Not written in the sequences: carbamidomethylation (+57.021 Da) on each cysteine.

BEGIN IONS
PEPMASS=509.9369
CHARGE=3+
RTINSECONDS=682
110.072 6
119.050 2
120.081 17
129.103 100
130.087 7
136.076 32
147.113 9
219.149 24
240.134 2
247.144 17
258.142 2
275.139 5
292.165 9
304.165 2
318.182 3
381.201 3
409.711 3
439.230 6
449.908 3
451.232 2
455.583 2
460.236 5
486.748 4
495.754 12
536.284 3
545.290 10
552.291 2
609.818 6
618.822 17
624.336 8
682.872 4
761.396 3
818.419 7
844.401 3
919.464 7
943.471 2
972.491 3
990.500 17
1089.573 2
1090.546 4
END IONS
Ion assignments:
147.113: y1 +K
624.336: y5
761.396: y6 +H
381.201: y6++
818.419: y7 +G
409.711: y7++
919.464: y8 +T
460.236: y8++
990.500: y9 +A
495.754: y9++
618.822: y11++ +FV
682.872: y12++ +K
455.583: y12+++
292.165: b2 +YK
439.230: b3 +F
1089.573: b10
545.290: b10++
129.103: y1-H2O
130.087: y1-NH3
258.142: y2-H2O
451.232: y8-H2O++
972.491: y9-H2O
486.748: y9-H2O++
609.818: y11-H2O++
275.139: b2-NH3
943.471: b9-H2O
536.284: b10-H2O++
219.149: internal-FV-CO
247.144: internal-FV
318.182: internal-FVA
110.072: imm H
120.081: imm F
136.076: imm Y
Likeliest peptide: YKFVATGHGKYEK
Certainty: 99%
Modified residues: none
Monoisotopic mass: 1526.7882 Da
Precursor mass error: +0.5 ppm
Matched intensity: 95%
Backbone bonds with an ion: 10 of 12
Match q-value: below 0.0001
Protein match: Lymphocyte-specific protein 1 (LSP1, P33241)
Protein's organism: Homo sapiens
Measured neutral mass: 1526.789 Da

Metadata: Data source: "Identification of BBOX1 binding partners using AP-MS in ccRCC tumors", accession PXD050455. organism=Homo sapiens. Sample details: material: cell-derived xenograft tumor; extract: HA-agarose immunoprecipitate, tryptic digest. The digesting enzyme was trypsin. Recorded with HCD fragmentation (instrument: Q Exactive HF).